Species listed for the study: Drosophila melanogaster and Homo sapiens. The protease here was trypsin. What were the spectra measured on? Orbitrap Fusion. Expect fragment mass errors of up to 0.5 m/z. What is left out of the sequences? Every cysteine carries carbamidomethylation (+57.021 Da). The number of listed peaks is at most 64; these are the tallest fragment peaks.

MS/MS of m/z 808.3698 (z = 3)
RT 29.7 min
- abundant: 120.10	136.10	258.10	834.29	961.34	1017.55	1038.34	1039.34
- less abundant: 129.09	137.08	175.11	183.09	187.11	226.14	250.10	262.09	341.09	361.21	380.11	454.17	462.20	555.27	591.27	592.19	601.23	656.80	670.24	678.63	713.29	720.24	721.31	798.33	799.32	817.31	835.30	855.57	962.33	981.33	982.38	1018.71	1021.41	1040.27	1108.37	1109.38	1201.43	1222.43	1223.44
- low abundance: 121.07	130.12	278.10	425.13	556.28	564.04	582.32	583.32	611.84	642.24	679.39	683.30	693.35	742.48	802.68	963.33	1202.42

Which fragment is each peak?
175.11 = y(1) +R | 361.21 = y(2) +W | 462.20 = y(3) +T | 591.27 = y(4) +E | 720.24 = y(5) +E | 834.29 = y(6) +N | 981.33 = y(7) +F | 1038.34 = y(8) +G | 1201.43 = y(9) +Y | 601.23 = y(9)²⁺ | 226.14 = b(2) +KP | 582.32 = b(6) | 683.30 = b(7) +T | 798.33 = b(8) +D | 961.34 = b(9) +Y | 1108.37 = b(10) +F | 1222.43 = b(11) +N | 611.84 = b(11)²⁺ | 693.35 = b(12)²⁺ +Y | 817.31 = y(6)-NH3 | 1021.41 = y(8)-NH3 | 713.29 = b(13)-NH3²⁺ or b(13)-H2O²⁺ | 120.10 = imm F | 136.10 = imm Y | 592.19 = y(4) M+1 | 721.31 = y(5) M+1 | 799.32 = b(8) M+1 | 835.30 = y(6) M+1 | 962.33 = b(9) M+1 | 982.38 = y(7) M+1 | 1039.34 = y(8) M+1 | 1109.38 = b(10) M+1 | 1202.42 = y(9) M+1

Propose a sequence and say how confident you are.
KPGADITDYFNYGFNEETWR
Assignment confidence: 0.99

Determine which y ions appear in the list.
y1, y2, y3, y4, y5, y6, y7, y8 and y9.

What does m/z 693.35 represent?
The signal at m/z 693.35 is annotated b(12)²⁺: the first 12 residues (KPGADITDYFNY), charge 2+.

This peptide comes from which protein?
Factor interacting with poly(A) polymerase 1 (Fip1, Q9VN31, Drosophila melanogaster), residues 232 to 251.

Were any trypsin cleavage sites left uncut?
There are none.